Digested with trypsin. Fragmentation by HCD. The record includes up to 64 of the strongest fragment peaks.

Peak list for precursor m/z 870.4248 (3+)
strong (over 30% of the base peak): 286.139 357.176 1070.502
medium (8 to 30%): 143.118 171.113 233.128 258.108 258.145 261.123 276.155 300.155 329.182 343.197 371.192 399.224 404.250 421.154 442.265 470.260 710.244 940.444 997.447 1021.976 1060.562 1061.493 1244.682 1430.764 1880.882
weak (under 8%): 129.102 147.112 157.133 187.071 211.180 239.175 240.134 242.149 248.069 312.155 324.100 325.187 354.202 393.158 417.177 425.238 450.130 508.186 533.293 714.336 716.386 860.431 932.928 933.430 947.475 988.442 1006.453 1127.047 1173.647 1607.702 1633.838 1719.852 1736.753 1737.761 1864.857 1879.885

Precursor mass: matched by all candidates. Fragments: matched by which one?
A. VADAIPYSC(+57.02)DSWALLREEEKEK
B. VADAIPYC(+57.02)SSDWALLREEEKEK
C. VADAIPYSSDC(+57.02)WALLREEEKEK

Which one? B, VADAIPYC(+57.02)SSDWALLREEEKEK.

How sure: secure
Fragment ions: y1-H2O = 129.102 | a2 = 143.118 | y1 = 147.112 | b2 = 171.113 | int(AD) = 187.071 | int(PY-CO) = 233.128 | int(C(+57.02)S) = 248.069 | int(ADA) = 258.108 | a3 = 258.145 | int(PY) = 261.123 | y2 = 276.155 | b3 = 286.139 | int(DAI) = 300.155 | int(YC(+57.02)) = 324.100 | a4 = 329.182 | b4 = 357.176 | int(ADAI) = 371.192 | y3 = 404.250 | int(PYC(+57.02)) = 421.154 | a5 = 442.265 | int(C(+57.02)SSD) = 450.130 | b5 = 470.260 | int(PYC(+57.02)S) = 508.186 | y4 = 533.293 | int(PYC(+57.02)SSD) = 710.244 | y14^2 = 860.431 | y15^2 = 940.444 | y7 = 947.475 | y16^2 = 1021.976 | y8 = 1060.562 | y17-H2O^2 = 1061.493 | y17^2 = 1070.502 | y18^2 = 1127.047 | y9 = 1173.647 | y10 = 1244.682 | y11 = 1430.764 | y14 = 1719.852 | y15 = 1879.885 | y15 isotope = 1880.882